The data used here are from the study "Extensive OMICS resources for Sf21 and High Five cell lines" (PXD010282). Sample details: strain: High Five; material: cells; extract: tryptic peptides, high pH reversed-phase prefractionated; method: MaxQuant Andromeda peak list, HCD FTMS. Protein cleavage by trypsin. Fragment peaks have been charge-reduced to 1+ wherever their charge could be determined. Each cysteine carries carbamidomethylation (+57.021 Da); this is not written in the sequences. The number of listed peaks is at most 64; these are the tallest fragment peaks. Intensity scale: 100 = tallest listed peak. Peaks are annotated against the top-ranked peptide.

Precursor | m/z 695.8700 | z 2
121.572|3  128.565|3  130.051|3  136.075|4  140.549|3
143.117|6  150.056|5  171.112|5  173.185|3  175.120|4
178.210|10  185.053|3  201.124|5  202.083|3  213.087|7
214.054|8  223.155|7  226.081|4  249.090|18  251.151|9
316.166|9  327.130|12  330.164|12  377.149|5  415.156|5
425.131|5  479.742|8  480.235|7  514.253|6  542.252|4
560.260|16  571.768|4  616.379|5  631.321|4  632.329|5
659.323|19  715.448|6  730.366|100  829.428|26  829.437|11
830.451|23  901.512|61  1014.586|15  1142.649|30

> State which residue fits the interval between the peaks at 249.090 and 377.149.
Spacing 128.059 -> glutamine (Q), residue mass 128.059.

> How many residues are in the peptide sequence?
The peptide has 12 residues.

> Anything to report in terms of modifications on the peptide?
Yes, modified as follows: oxidation on M2.

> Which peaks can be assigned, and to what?
175.120 is y1, 249.090 is b2, 377.149 is b3, 616.379 is y5, 715.448 is y6, 901.512 is y8, 1014.586 is y9, 1142.649 is y10

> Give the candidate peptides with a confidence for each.
#1 TM(ox)QIADVLQSLR, 0.99

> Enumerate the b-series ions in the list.
b2 and b3.

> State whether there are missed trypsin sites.
Count: 0.

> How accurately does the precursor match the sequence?
Calculated m/z: 695.8716; error: -2.3 ppm.